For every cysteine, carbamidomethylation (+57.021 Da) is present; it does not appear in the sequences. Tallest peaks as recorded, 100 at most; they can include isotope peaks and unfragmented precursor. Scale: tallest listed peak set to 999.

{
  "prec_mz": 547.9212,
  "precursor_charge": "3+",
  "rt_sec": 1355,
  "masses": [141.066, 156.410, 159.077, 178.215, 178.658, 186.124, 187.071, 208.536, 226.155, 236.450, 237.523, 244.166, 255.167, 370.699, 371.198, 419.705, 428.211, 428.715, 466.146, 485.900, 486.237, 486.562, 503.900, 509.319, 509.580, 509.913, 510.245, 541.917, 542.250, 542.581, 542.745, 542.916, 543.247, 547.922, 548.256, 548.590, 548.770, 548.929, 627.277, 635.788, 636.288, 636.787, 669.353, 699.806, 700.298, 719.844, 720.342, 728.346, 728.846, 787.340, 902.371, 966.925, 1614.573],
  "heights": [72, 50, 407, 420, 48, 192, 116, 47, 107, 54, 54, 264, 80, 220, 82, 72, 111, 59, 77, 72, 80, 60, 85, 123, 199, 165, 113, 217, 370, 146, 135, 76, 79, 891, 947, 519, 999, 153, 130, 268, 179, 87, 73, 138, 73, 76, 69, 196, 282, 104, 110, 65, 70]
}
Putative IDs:
1) DAGKWNDDACHKPK	0.99
PTMs: only the fixed ones; Chemical formula: C69H104N22O23S; Bonds covered: 9 of 13; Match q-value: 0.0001; Residues the ladder does not order: G3-K4, N6-D7, H11-K12, P13-K14
Ion assignments: 159.077 [a2], 186.124 [int(GK)], 187.071 [b2], 226.155 [y2-18], 244.166 [y2], 255.167 [y4^2], 370.699 [y6^2], 371.198 [y6^2+i], 419.705 [y7-17^2], 428.211 [y7^2], 428.715 [y7^2+i], 485.900 [y12^3], 486.237 [y12^3+i], 509.319 [y4], 509.580 [y13^3], 509.913 [y13^3+i], 510.245 [y13^3+2i], 541.917 [p-18^3], 542.250 [p-17^3], 542.581 [p-17^3+i], 542.745 [y9^2], 542.916 [p-17^3+2i], 543.247 [p-17^3+3i], 547.922 [p^3], 548.256 [p^3+i], 548.590 [p^3+2i], 548.929 [p^3+3i], 627.277 [y10-17^2], 635.788 [y10^2], 636.288 [y10^2+i], 636.787 [y10^2+2i], 669.353 [y5], 699.806 [b12^2], 719.844 [y12-17^2], 720.342 [y12-17^2+i], 728.346 [y12^2], 728.846 [y12^2+i], 787.340 [b7], 902.371 [b8]

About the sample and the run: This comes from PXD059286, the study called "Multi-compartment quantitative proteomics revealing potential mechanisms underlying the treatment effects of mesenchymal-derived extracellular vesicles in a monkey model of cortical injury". Organism: Macaca mulatta. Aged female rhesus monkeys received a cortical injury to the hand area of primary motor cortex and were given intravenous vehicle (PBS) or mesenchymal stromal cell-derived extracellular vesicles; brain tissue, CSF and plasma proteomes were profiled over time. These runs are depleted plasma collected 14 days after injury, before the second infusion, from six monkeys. Sample conditions: material: depleted plasma; health: cortical injury of primary motor cortex; time: 14 days after injury (before second infusion). The proteins had been digested by trypsin. Fragmentation by HCD; spectra measured on Orbitrap Fusion Lumos.